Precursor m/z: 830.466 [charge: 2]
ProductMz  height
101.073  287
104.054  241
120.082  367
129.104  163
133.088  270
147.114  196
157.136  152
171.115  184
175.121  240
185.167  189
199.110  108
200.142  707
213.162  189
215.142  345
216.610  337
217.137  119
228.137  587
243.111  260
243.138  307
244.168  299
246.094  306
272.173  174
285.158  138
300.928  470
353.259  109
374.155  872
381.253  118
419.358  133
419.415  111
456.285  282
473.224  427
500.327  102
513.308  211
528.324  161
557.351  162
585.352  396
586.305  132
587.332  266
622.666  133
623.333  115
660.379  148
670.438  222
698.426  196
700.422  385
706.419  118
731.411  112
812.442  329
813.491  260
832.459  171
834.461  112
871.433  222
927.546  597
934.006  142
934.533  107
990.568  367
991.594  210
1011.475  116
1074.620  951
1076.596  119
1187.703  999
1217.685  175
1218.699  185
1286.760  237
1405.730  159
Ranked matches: {"MNQVLFNLINNAIR": "firm, 99%"}
Mods: none
Formula: C73H122N22O20S
Calculated mass: 1658.8926 Da
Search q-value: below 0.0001
Observed mass: 1658.917 Da
Residues whose order the peaks leave open: M1-N2, N10-I13
Peak labels: 1187.703 [y(10)], 1074.620 [y(9)], 374.155 [b(3)], 927.546 [y(8)], 473.224 [b(4)], 700.422 [y(6)], 120.082 [imm. F], 246.094 [b(2)], 101.073 [imm. Q], 587.332 [y(5)], 813.491 [y(7)], 104.054 [imm. M], 175.121 [y(1)], 1286.760 [y(11)], 586.305 [b(5)]

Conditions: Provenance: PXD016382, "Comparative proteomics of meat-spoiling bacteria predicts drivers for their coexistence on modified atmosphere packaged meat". Sample details: material: bacterial cells; medium: meat simulation medium; time: exponential growth phase. The proteins were cleaved with trypsin. Peptides were fragmented with HCD and the spectra were recorded on Q Exactive HF-X.